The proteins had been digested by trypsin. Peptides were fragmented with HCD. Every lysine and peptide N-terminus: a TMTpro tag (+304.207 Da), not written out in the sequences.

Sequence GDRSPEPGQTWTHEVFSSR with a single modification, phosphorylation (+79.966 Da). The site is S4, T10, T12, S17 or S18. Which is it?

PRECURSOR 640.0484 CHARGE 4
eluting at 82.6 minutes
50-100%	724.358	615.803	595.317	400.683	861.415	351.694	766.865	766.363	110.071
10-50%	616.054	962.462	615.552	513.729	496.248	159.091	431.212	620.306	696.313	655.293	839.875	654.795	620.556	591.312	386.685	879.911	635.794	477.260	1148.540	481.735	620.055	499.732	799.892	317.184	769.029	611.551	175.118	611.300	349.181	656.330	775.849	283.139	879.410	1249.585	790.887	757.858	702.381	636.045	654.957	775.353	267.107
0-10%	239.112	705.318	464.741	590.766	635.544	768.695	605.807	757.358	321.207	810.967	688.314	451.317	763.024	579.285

The site that agrees with b4(2+) at 400.683, b6(2+) at 513.729 and y13(2+) at 766.363 is S4 and not T10. S4 fits b4(2+) at 400.683, y13(2+) at 766.363 and y8 at 962.462; the alternative, T12, fails to. The assignment to S4 agrees with b4(2+) at 400.683, y5 at 595.317 and y6 at 724.358, while the assignment to S17 does not. The modification is on S4: GDRS[+79.9663]PEPGQTWTHEVFSSR.

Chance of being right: 99%
Fragment matches: 110.071 (immonium H), 159.091 (immonium W), 175.118 (y1), 239.112 (TH internal), 267.107 (HE internal), 283.139 (PGQ internal), 317.184 (b3(2+)), 349.181 (y3), 351.694 (b4-H3PO4(2+)), 400.683 (b4(2+)), 431.212 (y7(2+)), 464.741 (b6-H3PO4(2+)), 477.260 (b2), 481.735 (y8(2+)), 496.248 (y4), 513.729 (b6(2+)), 590.766 (b8(2+)), 595.317 (y5), 605.807 (b9-H3PO4(2+)), 615.552 (parent-H3PO4(4+)), 615.803 (parent-H3PO4(4+) iso1), 616.054 (parent-H3PO4(4+) iso2), 635.544 (parent-H2O(4+)), 635.794 (parent-NH3(4+)), 636.045 (parent-NH3(4+) iso1), 654.795 (b9(2+)), 654.957 (b14(3+)), 655.293 (b9(2+) iso1), 656.330 (b10-H3PO4(2+)), 696.313 (b10-H2O(2+)), 702.381 (b4-H3PO4), 705.318 (b10(2+)), 724.358 (y6), 757.358 (y13-H2O(2+)), 757.858 (y13-H2O(2+) iso1), 766.363 (y13(2+)), 766.865 (y13(2+) iso1), 799.892 (b12-H3PO4(2+)), 839.875 (b12-H2O(2+)), 861.415 (y7), 879.410 (y15(2+)), 879.911 (y15(2+) iso1), 962.462 (y8), 1148.540 (y9), 1249.585 (y10)